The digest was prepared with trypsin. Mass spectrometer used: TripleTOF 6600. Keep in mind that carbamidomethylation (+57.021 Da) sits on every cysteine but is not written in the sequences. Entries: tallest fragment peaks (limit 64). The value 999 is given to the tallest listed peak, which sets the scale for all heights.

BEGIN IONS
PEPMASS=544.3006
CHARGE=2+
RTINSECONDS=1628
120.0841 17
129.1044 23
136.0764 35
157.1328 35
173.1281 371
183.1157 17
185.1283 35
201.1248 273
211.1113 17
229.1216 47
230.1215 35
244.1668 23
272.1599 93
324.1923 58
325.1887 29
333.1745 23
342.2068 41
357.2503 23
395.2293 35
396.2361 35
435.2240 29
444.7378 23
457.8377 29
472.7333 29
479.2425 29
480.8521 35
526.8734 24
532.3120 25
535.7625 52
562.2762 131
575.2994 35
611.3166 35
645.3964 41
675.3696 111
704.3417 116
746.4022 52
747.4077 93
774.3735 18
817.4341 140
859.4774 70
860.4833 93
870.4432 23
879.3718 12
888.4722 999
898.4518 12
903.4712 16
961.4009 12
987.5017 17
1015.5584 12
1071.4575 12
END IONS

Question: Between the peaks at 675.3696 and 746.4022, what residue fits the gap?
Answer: Observed 71.0326, residue mass 71.0371, matched to alanine (A).

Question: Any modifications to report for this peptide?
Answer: No modification to report.

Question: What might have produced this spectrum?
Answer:
1. EVIAIQMQR | 0.99

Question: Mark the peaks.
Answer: [(201.1248, "a(2)"), (211.1113, "b(2)-H2O"), (229.1216, "b(2)"), (324.1923, "b(3)-H2O"), (342.2068, "b(3)"), (395.2293, "b(4)-H2O"), (562.2762, "y(4)"), (675.3696, "y(5)"), (746.4022, "y(6)"), (859.4774, "y(7)")]

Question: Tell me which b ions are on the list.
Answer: b2 and b3.

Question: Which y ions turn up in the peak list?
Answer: y4, y5, y6 and y7.

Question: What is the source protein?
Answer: 40S ribosomal protein (CEY00_Acc08699, A0A2R6R8G4), residues 59 to 67.

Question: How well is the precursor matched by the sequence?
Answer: Using the theoretical m/z of 544.3001, one obtains an error of +1.0 ppm.